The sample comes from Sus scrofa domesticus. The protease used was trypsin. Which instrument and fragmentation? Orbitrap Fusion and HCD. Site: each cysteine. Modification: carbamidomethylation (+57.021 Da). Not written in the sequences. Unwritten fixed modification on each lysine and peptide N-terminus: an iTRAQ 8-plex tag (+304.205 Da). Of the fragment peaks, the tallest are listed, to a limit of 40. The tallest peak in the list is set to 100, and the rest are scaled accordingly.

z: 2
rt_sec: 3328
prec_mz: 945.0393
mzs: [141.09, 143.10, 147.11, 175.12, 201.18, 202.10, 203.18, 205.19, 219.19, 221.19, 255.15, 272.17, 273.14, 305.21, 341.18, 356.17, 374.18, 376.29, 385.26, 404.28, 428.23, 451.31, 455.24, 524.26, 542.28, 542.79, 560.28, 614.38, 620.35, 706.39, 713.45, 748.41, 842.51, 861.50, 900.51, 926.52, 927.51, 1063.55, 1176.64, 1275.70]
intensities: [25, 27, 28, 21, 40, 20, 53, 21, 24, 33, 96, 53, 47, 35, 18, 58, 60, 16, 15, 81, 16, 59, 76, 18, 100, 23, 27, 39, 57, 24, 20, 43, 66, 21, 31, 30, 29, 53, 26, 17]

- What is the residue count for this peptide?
  It contains 11 residues.

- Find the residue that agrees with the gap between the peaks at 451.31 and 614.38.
  The residue matching the gap of 163.07 is tyrosine (Y), residue mass 163.06.

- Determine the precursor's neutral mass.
  The m/z less the proton mass (1.00728), all multiplied by 2, is 1888.064 Da.

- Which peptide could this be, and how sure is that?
  VTDQISDIVYK
Conf.: 0.99

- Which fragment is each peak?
  - 451.31: y1
- 614.38: y2
- 713.45: y3
- 404.28: b1
- 620.35: b3
- 748.41: b4
- 861.50: b5
- 1063.55: b7
- 1176.64: b8
- 1275.70: b9
- 376.29: a1
- 305.21: intact tag

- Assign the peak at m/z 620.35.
  Ion b3 is the peak at m/z 620.35: the first 3 residues (VTD), charge 1+.

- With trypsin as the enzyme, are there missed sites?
  No missed sites.